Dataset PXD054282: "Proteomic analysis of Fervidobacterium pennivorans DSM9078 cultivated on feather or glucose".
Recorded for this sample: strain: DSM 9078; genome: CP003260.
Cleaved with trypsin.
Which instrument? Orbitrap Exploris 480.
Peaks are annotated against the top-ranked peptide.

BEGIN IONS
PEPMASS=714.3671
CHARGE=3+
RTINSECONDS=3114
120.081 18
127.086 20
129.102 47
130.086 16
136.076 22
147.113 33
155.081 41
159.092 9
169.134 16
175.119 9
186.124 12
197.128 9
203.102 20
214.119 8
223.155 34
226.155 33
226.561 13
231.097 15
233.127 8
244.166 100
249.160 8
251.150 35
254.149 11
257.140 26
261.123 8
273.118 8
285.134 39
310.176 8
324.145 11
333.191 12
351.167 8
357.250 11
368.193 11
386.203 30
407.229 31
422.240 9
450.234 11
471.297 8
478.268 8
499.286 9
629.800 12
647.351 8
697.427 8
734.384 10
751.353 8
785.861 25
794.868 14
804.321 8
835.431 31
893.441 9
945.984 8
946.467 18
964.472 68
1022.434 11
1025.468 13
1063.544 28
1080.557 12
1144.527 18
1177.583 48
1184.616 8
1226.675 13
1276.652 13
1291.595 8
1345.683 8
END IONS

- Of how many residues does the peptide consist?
  It contains 19 residues.

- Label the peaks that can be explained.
  147.113 -> y1 +K, 244.166 -> y2 +P, 357.250 -> y3 +L, 697.427 -> y7, 1345.683 -> y12, 945.984 -> y17(2+), 251.150 -> b2 +HL, 629.800 -> b11(2+), 751.353 -> b13(2+) +WG, 794.868 -> b14(2+) +S, 129.102 -> y1-18, 130.086 -> y1-17, 226.155 -> y2-18, 835.431 -> b8-18, 964.472 -> b9-18, 785.861 -> b14-18(2+), 223.155 -> a2, 120.081 -> imm. F, 159.092 -> imm. W

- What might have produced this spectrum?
  HLIASHHGEFEWGSPVLPK (0.99)

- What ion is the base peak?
  m/z 244.166 is identified as y2, representing the last 2 residues (PK), charge 1+.

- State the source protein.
  Domain HDIG-containing protein (Ferpe_1269, H9UCV6), residues 262 to 280.

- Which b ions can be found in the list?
  b2, b11, b13 and b14.

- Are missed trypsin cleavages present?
  No missed sites.